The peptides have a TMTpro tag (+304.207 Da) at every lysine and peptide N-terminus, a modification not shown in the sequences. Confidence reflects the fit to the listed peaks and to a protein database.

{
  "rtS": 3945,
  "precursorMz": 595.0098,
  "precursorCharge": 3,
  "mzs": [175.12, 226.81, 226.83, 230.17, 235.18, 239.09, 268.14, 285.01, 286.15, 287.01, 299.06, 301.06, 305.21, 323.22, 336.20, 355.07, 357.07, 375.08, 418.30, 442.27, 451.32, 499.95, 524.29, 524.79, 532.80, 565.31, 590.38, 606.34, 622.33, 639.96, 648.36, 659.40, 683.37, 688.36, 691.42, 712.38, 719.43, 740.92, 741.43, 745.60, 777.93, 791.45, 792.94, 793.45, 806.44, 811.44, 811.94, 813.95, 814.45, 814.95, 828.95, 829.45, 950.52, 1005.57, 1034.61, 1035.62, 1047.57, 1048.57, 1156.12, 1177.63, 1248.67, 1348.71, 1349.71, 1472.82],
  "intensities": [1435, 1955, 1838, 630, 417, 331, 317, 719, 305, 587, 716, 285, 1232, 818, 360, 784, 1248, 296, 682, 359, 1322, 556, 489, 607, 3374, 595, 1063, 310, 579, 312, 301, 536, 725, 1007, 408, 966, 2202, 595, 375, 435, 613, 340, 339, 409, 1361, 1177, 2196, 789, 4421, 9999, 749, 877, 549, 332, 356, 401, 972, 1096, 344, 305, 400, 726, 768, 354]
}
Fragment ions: y8²⁺ (532.80), b4 (719.43), y1 (175.12), whole tag (305.21), y8-NH3 iso1 (1048.57), b3 (590.38), y8-NH3 (1047.57), y5 (712.38), y11-NH3 iso1 (1349.71), y11-NH3 (1348.71), y11²⁺ (683.37), b1 (418.30), y8-NH3²⁺ iso1 (524.79), y4 (565.31), b10²⁺ (740.92), y7-NH3 (950.52), b9²⁺ (659.40), y8-NH3²⁺ (524.29), y2-NH3 (286.15)
Likeliest peptide: LTAEPVRFVYQR
Confidence: 99%
Other candidates: none
Elemental formula: C76[13C]7H132N20[15N]2O21
Calculated mass: 1782.0113 Da
Intensity explained: 31%
Bonds covered: 8 of 11
Order not shown by the fragments: T2-A3, P5-R7

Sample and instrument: The digestion used trypsin. The data come from Orbitrap Fusion Lumos.